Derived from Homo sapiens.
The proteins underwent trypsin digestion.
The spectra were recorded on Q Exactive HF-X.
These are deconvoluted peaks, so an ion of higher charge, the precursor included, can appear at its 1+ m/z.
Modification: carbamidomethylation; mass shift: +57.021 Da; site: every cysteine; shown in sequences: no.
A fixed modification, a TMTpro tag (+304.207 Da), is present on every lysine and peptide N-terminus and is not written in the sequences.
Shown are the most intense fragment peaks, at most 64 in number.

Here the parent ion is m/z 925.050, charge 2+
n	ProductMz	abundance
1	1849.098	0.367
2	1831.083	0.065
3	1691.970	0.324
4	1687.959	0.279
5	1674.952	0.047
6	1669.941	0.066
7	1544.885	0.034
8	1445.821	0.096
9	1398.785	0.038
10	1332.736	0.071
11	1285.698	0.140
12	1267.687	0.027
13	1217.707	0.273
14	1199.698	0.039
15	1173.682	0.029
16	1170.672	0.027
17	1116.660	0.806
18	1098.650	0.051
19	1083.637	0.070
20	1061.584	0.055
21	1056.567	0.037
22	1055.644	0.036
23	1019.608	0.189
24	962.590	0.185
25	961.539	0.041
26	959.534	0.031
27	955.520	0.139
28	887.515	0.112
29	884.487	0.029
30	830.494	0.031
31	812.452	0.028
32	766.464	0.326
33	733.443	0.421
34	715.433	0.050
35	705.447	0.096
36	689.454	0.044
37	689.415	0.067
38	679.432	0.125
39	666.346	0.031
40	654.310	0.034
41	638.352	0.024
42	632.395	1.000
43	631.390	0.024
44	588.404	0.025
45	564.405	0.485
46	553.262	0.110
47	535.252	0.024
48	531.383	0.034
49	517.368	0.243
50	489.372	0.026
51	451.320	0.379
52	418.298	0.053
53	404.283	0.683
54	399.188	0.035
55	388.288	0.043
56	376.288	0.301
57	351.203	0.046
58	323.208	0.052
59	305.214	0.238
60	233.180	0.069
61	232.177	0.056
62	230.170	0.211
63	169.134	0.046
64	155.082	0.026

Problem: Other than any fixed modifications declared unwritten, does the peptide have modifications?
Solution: No modifications to list.

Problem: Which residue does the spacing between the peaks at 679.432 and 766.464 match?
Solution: Difference 87.032, in line with serine (S) (residue mass 87.032).

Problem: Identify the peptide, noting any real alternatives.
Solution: VLDTPGPVSDLK (confidence 0.99)

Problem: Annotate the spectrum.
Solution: [(451.320, "y(1)"), (564.405, "y(2)"), (679.432, "y(3)"), (766.464, "y(4)"), (962.590, "y(6)"), (1019.608, "y(7)"), (1116.660, "y(8)"), (1217.707, "y(9)"), (1332.736, "y(10)"), (1445.821, "y(11)"), (404.283, "b(1)"), (517.368, "b(2)"), (632.395, "b(3)"), (733.443, "b(4)"), (830.494, "b(5)"), (887.515, "b(6)"), (1083.637, "b(8)"), (1170.672, "b(9)"), (1285.698, "b(10)"), (1398.785, "b(11)"), (1098.650, "y(8)-H2O"), (1199.698, "y(9)-H2O"), (715.433, "b(4)-H2O"), (1267.687, "b(10)-H2O"), (376.288, "a(1)"), (489.372, "a(2)"), (705.447, "a(4)"), (1055.644, "a(8)"), (1849.098, "precursor"), (155.082, "int PG"), (351.203, "int PGPV"), (399.188, "int PVSD"), (553.262, "int PGPVSD"), (305.214, "whole tag")]

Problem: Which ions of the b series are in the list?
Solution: b1, b2, b3, b4, b5, b6, b8, b9, b10 and b11.